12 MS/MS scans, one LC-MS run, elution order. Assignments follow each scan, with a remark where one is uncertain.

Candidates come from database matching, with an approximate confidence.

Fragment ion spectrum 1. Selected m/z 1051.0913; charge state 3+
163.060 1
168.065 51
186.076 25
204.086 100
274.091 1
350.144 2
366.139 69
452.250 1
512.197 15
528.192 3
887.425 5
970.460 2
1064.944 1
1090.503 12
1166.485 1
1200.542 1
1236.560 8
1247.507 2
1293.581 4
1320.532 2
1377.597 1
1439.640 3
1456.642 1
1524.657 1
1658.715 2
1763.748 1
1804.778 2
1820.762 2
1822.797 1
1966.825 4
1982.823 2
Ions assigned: no assignments
Ranking: not identified

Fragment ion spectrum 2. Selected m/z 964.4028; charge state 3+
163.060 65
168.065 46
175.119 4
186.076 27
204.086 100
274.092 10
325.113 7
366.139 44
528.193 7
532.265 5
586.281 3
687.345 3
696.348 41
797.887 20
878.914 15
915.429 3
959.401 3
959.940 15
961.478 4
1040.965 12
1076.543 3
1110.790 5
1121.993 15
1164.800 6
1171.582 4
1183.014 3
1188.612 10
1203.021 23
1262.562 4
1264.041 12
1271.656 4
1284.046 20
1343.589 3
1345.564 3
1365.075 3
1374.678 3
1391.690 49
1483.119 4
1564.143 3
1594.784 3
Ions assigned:
- 175.119: y1
- 961.478: y8
- 168.065: HexNAc-2H2O oxonium
- 186.076: HexNAc-H2O oxonium
- 204.086: HexNAc oxonium
- 366.139: HexHexNAc oxonium
- 528.193: Hex2HexNAc oxonium
- 532.265: Y2(3+)
- 586.281: Y3(3+)
- 696.348: Y1(2+)
- 797.887: Y2(2+)
- 878.914: Y3(2+)
- 959.940: Y4(2+)
- 1040.965: Y5(2+)
- 1188.612: Y0
- 1391.690: Y1
- 1594.784: Y2
Ranking:
#1 LNYTLSQGHR carrying about 1703 Da of N-glycan of unsettled composition (confidence 0.90)

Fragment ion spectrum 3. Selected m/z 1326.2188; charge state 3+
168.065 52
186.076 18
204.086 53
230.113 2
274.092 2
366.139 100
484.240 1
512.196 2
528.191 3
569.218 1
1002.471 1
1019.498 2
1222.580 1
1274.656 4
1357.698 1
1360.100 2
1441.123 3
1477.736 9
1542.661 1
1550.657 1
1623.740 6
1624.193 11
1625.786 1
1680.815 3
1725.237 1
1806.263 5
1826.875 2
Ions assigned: no assignments
Ranking: no reliable match

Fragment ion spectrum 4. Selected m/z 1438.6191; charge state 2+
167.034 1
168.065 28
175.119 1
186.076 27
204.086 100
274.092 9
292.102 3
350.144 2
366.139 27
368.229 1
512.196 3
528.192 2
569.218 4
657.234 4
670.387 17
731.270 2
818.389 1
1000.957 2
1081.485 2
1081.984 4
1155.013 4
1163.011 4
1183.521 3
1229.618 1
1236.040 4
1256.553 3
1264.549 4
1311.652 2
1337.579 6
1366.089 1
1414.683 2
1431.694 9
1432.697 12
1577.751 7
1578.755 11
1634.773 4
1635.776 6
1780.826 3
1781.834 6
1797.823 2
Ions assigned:
- 175.119: y1
- 670.387: y6
- 368.229: y3-NH3
- 168.065: HexNAc-2H2O oxonium
- 186.076: HexNAc-H2O oxonium
- 204.086: HexNAc oxonium
- 366.139: HexHexNAc oxonium
- 512.196: HexHexNAcFuc oxonium
- 528.192: Hex2HexNAc oxonium
- 1431.694: Y1
- 1577.751: Y1+Fuc
- 1634.773: Y2
- 1780.826: Y2+Fuc
- 1432.697: Y1 13C
- 1578.755: Y1+Fuc 13C
- 1635.776: Y2 13C
Ranking:
#1 ENISDPTSPLR plus an N-glycan near 1648 Da; its composition is open (confidence 0.90)

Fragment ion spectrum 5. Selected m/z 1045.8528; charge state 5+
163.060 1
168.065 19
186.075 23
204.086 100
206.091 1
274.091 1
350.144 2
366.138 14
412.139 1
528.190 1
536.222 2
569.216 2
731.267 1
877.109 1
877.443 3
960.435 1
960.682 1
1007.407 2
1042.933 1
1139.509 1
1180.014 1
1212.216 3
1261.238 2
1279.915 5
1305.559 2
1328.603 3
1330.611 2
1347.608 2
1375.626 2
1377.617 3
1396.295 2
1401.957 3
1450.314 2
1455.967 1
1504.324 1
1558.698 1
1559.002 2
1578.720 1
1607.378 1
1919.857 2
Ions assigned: no assignments
Ranking: unidentified

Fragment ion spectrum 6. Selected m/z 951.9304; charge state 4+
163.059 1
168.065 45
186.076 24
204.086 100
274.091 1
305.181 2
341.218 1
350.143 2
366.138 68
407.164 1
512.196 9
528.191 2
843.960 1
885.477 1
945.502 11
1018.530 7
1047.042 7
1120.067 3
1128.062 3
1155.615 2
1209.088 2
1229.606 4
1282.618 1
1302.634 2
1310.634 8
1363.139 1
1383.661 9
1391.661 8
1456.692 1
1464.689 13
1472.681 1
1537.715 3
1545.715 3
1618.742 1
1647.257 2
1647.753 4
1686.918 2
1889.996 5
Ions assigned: no assignments
Ranking: unidentified

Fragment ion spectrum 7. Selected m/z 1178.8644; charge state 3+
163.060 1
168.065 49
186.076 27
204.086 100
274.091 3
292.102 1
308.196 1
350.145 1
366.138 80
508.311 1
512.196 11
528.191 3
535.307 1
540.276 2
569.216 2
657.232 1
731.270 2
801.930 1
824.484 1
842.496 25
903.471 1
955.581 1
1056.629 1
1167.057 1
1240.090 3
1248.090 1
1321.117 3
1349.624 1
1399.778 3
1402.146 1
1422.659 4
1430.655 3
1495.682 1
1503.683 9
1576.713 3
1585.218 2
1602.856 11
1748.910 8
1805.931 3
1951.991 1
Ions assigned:
- 535.307: y5
- 842.496: y8
- 955.581: y9
- 1056.629: y10
- 824.484: y8-H2O
- 540.276: b6-H2O
- 168.065: HexNAc-2H2O oxonium
- 186.076: HexNAc-H2O oxonium
- 204.086: HexNAc oxonium
- 366.138: HexHexNAc oxonium
- 512.196: HexHexNAcFuc oxonium
- 528.191: Hex2HexNAc oxonium
- 801.930: Y1(2+)
- 903.471: Y2(2+)
- 1399.778: Y0
- 1602.856: Y1
- 1748.910: Y1+Fuc
- 1805.931: Y2
- 1951.991: Y2+Fuc
- 308.196: int. LPP
- 508.311: int. PPITV
Ranking:
#1 ASNATLPPITVTSK, glycosylated (about 2134 Da of glycan, composition uncertain), taking the precursor as the M+1 isotope peak (confidence 0.90)

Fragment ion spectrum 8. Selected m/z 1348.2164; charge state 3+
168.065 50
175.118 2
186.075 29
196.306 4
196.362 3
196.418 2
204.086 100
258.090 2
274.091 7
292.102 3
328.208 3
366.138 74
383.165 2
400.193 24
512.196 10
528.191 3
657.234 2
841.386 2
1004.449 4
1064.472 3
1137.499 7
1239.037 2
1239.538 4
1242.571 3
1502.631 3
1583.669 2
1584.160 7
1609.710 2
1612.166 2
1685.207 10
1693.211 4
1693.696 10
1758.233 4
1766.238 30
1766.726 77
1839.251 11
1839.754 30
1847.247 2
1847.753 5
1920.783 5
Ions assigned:
- 175.118: y1
- 400.193: b3
- 841.386: b7
- 383.165: b3-NH3
- 168.065: HexNAc-2H2O oxonium
- 186.075: HexNAc-H2O oxonium
- 204.086: HexNAc oxonium
- 366.138: HexHexNAc oxonium
- 512.196: HexHexNAcFuc oxonium
- 528.191: Hex2HexNAc oxonium
- 1064.472: Y1(2+)
- 1137.499: Y1+Fuc(2+)
- 1239.037: Y2+Fuc(2+)
- 1239.538: Y2+Fuc(2+) 13C
Ranking:
#1 RQDPASWNETFAEMSR, glycosylated (about 2118 Da of glycan, composition uncertain) (confidence 0.90)

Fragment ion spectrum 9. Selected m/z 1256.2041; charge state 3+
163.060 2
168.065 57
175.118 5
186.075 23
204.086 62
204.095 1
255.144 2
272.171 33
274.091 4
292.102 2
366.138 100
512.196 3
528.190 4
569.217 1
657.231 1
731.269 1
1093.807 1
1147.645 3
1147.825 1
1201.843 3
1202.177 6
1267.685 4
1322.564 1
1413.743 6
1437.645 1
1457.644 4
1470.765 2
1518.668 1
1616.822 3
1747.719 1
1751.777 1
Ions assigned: no assignments
Ranking: no confident match

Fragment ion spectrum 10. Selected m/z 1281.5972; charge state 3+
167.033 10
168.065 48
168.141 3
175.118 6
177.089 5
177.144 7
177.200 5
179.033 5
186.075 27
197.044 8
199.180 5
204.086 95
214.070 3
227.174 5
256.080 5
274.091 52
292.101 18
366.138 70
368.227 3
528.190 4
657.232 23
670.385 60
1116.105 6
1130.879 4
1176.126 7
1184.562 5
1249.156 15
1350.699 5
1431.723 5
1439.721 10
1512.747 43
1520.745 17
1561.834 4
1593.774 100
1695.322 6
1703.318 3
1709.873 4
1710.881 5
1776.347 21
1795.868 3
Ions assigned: no assignments
Ranking: not identified

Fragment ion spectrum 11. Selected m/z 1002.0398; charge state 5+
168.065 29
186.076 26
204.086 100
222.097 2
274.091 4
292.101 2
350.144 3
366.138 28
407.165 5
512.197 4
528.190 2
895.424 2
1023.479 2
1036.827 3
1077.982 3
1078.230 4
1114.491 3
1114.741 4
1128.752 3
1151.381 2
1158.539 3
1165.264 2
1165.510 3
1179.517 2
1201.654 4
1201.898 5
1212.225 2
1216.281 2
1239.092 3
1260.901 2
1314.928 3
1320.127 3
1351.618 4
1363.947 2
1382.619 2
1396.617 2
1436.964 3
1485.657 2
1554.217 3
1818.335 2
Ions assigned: no assignments
Ranking: unassigned

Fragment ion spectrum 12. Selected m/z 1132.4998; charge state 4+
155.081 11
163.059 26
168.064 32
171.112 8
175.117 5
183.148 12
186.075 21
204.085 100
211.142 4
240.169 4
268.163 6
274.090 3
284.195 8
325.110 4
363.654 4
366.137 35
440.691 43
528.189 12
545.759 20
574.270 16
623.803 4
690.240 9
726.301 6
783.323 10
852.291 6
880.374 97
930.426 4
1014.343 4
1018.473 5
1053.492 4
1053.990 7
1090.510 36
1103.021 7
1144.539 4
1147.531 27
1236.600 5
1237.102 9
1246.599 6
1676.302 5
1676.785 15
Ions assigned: no assignments
Ranking: unknown

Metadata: The proteins were cleaved with trypsin. Fragmentation type: HCD.